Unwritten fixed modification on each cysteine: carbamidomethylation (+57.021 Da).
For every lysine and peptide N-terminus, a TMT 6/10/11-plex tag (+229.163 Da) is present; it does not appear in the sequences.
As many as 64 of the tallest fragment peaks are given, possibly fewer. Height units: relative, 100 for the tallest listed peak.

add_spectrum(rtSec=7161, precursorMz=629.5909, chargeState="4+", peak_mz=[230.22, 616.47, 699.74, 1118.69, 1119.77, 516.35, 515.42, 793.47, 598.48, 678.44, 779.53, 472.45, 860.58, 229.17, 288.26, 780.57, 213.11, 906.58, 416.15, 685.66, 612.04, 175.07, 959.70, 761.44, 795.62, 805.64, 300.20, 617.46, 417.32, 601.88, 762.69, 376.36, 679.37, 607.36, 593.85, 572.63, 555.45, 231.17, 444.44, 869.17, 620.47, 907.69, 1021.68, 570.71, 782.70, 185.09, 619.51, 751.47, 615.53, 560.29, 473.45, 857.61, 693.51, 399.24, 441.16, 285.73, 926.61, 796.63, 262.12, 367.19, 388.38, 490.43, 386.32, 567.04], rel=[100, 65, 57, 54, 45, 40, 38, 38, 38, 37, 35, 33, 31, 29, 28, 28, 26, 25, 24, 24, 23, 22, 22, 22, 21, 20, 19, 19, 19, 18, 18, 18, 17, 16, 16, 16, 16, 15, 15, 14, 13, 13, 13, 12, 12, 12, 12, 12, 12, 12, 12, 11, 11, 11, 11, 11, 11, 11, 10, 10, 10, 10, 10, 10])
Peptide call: WVTYFNKPDIDAW(+3.99)ELR
Confidence: 0.90
Competing matches: none
Molecular formula: C113[13C]8H177N25[15N]2O31 | Calculated monoisotopic mass: 2514.3313 Da | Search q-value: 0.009 | From protein: Cytochrome c oxidase subunit 5A, mitochondrial (COX5A, P20674) | Neutral mass: 2514.334 Da
Annotated peaks: {"175.07": "y1", "288.26": "y2", "388.38": "a1", "417.32": "y3", "515.42": "b2", "598.48": "b3-18", "607.36": "y4", "616.47": "b3", "617.46": "b3 isotope", "678.44": "y5", "679.37": "y5 isotope", "699.74": "b7(2+)", "751.47": "a4", "779.53": "b4", "793.47": "y6", "795.62": "y11(2+)", "805.64": "b9(2+)", "869.17": "y12(2+)", "906.58": "y7", "907.69": "y7 isotope", "926.61": "b5", "1021.68": "y8", "1118.69": "y9", "1119.77": "y9 isotope"}

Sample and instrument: Taxonomy: Homo sapiens. Proteolytic enzyme: trypsin. Tandem mass spectra were obtained on Orbitrap Fusion by means of HCD fragmentation. Expect fragment mass errors of up to 0.5 m/z.